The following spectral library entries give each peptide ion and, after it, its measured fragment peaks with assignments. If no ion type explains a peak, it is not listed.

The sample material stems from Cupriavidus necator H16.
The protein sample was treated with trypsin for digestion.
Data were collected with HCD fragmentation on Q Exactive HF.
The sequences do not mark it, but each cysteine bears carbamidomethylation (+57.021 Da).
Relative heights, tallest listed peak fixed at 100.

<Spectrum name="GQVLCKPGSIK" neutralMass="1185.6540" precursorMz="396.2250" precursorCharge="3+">
<mz>501.30 186.09 86.10 129.10 169.06 185.17 789.43 451.76 629.40 84.08 147.11 556.81 274.12 133.04 130.09 289.13 213.16 285.16 483.29 251.16 902.52 84.04 242.11 355.20 246.13 404.25 260.20 158.09 268.13 611.39 402.22 315.20</mz>
<RelativeIntensity>100 88 58 56 54 53 50 49 29 26 26 23 20 20 18 15 15 13 13 8 7 5 5 5 5 4 4 4 4 3 3 2</RelativeIntensity>
<ion>"y5" "b2" "immonium L/I" "y1-18" "b2-17" "int. VL-28" "y7" "y8^2" "y6" "immonium K-17" "y1" "y10-17^2" "int. LC" "immonium C(cam)" "y1-17" "int. CK" "int. VL" "b3" "y5-18" "y5^2" "y8" "immonium Q-17" "int. PGS" "int. PGSI" "int. LC-28" "y4" "y2" "a2" "b3-17" "y6-18" "int. LCK" "y6^2"</ion>
</Spectrum>
Estimated confidence: near certain

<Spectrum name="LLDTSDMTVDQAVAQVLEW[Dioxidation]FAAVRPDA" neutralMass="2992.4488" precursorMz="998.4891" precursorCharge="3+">
<mz>458.24 1306.64 302.13 628.34 1193.56 557.30 699.38 1290.59 846.45 1064.52 1405.71 1604.81 958.46 213.09 776.35 976.47 299.17 1272.57 1389.66 461.20 877.40 342.20 315.13 645.31 1047.50 1533.77 859.38 1219.55 1091.49 244.09 227.18 1687.82 1460.68 369.19 1588.76 243.13 1372.66 441.21 242.15 1175.56 348.12 414.20 443.25 1371.65</mz>
<RelativeIntensity>100 37 33 33 27 25 22 15 13 12 11 10 9 9 9 8 8 7 7 7 7 6 6 6 5 5 5 5 5 5 5 5 4 4 4 4 4 4 4 4 4 3 3 3</RelativeIntensity>
<ion>"y4" "y11" "y3" "y6" "y10" "y5" "y7" "b12" "y8" "y9" "y12" "y14" "b9-18" "int. PD" "b7" "b9" "int. QAV" "b12-18" "b13" "int. LEW[Dioxidation]" "b8" "b3" "int. DQA" "b6" "y9-17" "y13" "b8-18" "b11" "b10" "int. DQ" "b2" "b16" "b14" "int. RPD" "b15" "int. LE" "b13-18 13C" "y4-17" "int. AVA" "y10-18" "int. EW[Dioxidation]" "int. VDQA" "b4" "b13-18"</ion>
</Spectrum>
Estimated confidence: very likely

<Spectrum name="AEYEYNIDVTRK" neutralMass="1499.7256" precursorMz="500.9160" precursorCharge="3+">
<mz>173.09 136.08 618.36 265.12 293.11 201.09 1008.55 845.48 504.78 650.83 503.33 731.44 569.30 278.11 560.29 129.10 404.26 275.10 423.25 389.15 991.52 147.11 1137.59 200.14 706.35 570.22 456.18 600.35 228.13 407.16 642.32 828.46 364.15 715.35 252.17 496.26</mz>
<RelativeIntensity>100 99 64 55 48 47 37 34 30 30 28 27 19 17 14 13 13 9 9 8 8 7 7 6 6 6 6 6 5 5 5 5 5 4 4 4</RelativeIntensity>
<ion>"a2" "immonium Y" "y5" "int. EY-28" "int. EY" "b2" "y8" "y7" "y8^2" "y10^2" "y4" "y6" "y9^2" "int. YN" "y9-18^2" "y1-18" "y3" "int. EY-18" "y7^2" "int. EYN-18" "y8-17" "y1" "y9" "int. NI-28" "y11-18^2" "int. YEYN" "int. YEY" "y5-18" "int. NI" "int. EYN" "y10-17^2" "y7-17" "b3" "y11^2" "y4^2" "y8-17^2"</ion>
</Spectrum>
Estimated confidence: near certain